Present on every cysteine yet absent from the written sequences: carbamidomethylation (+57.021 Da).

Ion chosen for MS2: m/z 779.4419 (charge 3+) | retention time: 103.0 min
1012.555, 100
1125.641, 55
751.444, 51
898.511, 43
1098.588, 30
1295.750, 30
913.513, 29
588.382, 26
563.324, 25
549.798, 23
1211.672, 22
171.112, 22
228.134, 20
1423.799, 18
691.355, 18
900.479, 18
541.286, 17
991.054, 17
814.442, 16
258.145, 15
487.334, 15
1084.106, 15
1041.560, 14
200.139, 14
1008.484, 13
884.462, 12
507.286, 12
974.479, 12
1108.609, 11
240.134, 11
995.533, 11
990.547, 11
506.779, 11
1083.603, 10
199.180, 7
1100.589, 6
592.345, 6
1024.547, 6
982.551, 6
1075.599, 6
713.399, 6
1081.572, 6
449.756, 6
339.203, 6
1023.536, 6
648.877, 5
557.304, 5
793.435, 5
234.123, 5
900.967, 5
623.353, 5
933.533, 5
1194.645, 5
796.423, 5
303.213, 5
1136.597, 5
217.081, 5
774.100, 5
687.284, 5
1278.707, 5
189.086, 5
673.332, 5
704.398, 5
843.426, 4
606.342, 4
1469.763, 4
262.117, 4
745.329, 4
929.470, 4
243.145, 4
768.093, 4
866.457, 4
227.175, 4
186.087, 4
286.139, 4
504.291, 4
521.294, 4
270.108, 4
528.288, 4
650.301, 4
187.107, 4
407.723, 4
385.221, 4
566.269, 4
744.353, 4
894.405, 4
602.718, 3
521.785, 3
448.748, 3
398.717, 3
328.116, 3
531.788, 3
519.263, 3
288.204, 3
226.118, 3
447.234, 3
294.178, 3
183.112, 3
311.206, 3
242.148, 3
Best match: GLSVNKNTVQGIINFYTALRK
Confidence in the match: 0.99
Next best: none found
Elemental formula: C105H174N30O30
Monoisotopic mass: 2335.3012 Da
Neutral mass: 2335.304 Da
Residues whose order the peaks leave open: G1-L2, K6-N7, A18-L19, R20-K21
Explained peaks:
m/z 303.213: y2
m/z 487.334: y4
m/z 588.382: y5
m/z 751.444: y6
m/z 898.511: y7
m/z 449.756: y7^2
m/z 1012.555: y8
m/z 506.779: y8^2
m/z 1125.641: y9
m/z 563.324: y9^2
m/z 1295.750: y11
m/z 1423.799: y12
m/z 933.533: y16^2
m/z 990.547: y17^2
m/z 1083.603: y19^2
m/z 171.112: b2
m/z 258.145: b3
m/z 713.399: b7
m/z 814.442: b8
m/z 407.723: b8^2
m/z 913.513: b9
m/z 1041.560: b10
m/z 1098.588: b11
m/z 549.798: b11^2
m/z 1211.672: b12
m/z 606.342: b12^2
m/z 793.435: b15^2
m/z 200.139: y3-NH3^2
m/z 995.533: y8-NH3
m/z 1108.609: y9-NH3
m/z 1278.707: y11-NH3
m/z 240.134: b3-H2O
m/z 339.203: b4-H2O
m/z 796.423: b8-H2O
m/z 398.717: b8-H2O^2
m/z 448.748: b9-NH3^2
m/z 1024.547: b10-NH3
m/z 1081.572: b11-NH3
m/z 541.286: b11-NH3^2
m/z 1194.645: b12-NH3
m/z 866.457: b16-NH3^2
m/z 186.087: int QG
m/z 187.107: int SV
m/z 199.180: int II-CO
m/z 227.175: int II
m/z 228.134: int VQ
m/z 234.123: int NF-CO
m/z 243.145: int NK
m/z 262.117: int NF
m/z 991.054: y17^2 isotope
m/z 1084.106: y19^2 isotope

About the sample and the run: Taxon: Homo sapiens. Recorded for this sample: method: label-free. Enzyme used for proteolysis: trypsin. Dissociation method: HCD.